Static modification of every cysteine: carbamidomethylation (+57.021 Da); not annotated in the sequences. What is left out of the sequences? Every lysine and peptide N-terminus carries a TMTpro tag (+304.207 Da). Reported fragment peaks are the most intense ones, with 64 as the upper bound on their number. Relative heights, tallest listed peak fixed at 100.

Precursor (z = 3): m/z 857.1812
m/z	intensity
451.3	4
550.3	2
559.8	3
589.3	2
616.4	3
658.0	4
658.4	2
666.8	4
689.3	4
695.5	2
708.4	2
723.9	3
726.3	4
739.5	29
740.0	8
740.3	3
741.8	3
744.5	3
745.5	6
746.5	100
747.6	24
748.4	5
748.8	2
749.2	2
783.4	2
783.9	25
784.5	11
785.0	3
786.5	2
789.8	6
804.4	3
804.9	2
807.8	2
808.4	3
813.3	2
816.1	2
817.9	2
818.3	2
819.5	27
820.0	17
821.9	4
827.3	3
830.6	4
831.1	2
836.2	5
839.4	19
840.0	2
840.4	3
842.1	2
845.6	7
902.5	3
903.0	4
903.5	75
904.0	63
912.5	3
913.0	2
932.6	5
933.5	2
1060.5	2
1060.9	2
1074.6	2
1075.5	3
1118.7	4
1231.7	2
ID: TLLQMGAVLTYAASVPVVK [secure]
Modifications: only the fixed ones | Chemical formula: C106[13C]14H203N23[15N]4O31S | Calculated mass: 2568.5210 Da | Mass error: +0.3 ppm | Backbone bonds with an ion: 9 of 18 | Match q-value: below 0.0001 | Precursor neutral mass: 2568.522 Da | Order not shown by the fragments: T1-M5, G6-V8, T10-A12, P16-V17
Peaks accounted for: {"451.3": "y1", "550.3": "y2", "739.5": "b11-H2O++", "746.5": "y4", "747.6": "y4 13C", "783.9": "b12++", "819.5": "b13++", "840.0": "y14++", "845.6": "y5", "903.5": "b15-H2O++", "932.6": "y6", "933.5": "y6 13C", "1118.7": "b8", "1231.7": "b9"}

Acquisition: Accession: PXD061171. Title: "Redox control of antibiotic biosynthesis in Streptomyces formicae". This one is from Streptomyces formicae. Sample conditions: material: whole-cell biomass; medium: SFM agar; time: 5 days growth. Peptides were generated by digestion with trypsin. Acquisition details: instrument Orbitrap Eclipse, fragmentation CID. Expect fragment mass errors of up to 0.5 m/z.